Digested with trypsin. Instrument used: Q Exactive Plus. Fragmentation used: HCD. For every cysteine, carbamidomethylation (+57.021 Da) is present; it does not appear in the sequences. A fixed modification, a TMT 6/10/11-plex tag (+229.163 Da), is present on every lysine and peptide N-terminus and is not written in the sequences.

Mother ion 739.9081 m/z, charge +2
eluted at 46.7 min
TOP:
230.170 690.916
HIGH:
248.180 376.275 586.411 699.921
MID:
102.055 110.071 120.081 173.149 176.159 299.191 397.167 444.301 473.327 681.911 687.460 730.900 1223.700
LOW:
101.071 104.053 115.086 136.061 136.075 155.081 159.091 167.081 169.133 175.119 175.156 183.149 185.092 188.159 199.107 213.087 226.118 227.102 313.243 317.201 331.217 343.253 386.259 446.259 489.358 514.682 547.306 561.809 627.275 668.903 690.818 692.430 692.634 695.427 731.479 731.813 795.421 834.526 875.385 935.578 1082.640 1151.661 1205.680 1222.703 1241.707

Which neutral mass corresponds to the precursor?
Applying (m/z − 1.00728) × 2 yields 1477.802 Da.

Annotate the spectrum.
376.275 y1 | 489.358 y2 | 586.411 y3 | 687.460 y4 | 834.526 y5 | 935.578 y6 | 1082.640 y7 | 397.167 b1 | 446.259 b2-H3PO4 | 547.306 b3-H3PO4 | 627.275 b3-H2O | 795.421 b5-H3PO4 | 875.385 b5-H2O | 690.916 parent-H3PO4(2+) | 730.900 parent-H2O(2+) | 120.081 imm F | 230.170 whole tag

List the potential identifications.
S(ph)FTFTPLK (very high, 99%)